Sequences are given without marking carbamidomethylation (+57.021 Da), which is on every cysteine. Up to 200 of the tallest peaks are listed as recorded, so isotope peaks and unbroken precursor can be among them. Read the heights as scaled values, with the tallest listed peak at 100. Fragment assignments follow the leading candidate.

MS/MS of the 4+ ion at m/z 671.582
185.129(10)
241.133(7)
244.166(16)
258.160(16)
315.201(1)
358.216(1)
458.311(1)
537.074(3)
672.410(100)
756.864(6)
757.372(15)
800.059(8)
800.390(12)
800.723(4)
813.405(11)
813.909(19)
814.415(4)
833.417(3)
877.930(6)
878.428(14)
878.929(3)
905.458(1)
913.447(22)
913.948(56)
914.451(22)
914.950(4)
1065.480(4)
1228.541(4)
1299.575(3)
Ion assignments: y8 at 905.46; y9 +C at 1065.48; y10 +Y at 1228.54; y11 +A at 1299.58; y17++ at 913.45; y22+++ at 800.06; a2 at 258.16; y22+++ iso1 at 800.39; y22+++ iso2 at 800.72
Proposed sequence: WVEADRTLAASALAYCEGKESLDK - 90%
Formula: C116H183N31O40S
Monoisotopic mass: 2682.2959 Da
Share of listed intensity explained: 20%
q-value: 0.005
Protein's organism: Pseudomonas putida
Residues the ladder does not order: W1-V2, E3-T7, L8-L13, E17-K24

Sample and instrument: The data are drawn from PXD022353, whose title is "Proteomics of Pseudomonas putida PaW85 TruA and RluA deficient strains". Sampled organism(s): Pseudomonas putida KT2440. Recorded for this sample: strain: PaW85 (KT2440 isogenic); material: whole cells; genotype: wild type; medium: M9 glucose + casamino acids; time: mid-log phase. Protein digestion was performed with trypsin. The measurements were made on LTQ Orbitrap XL.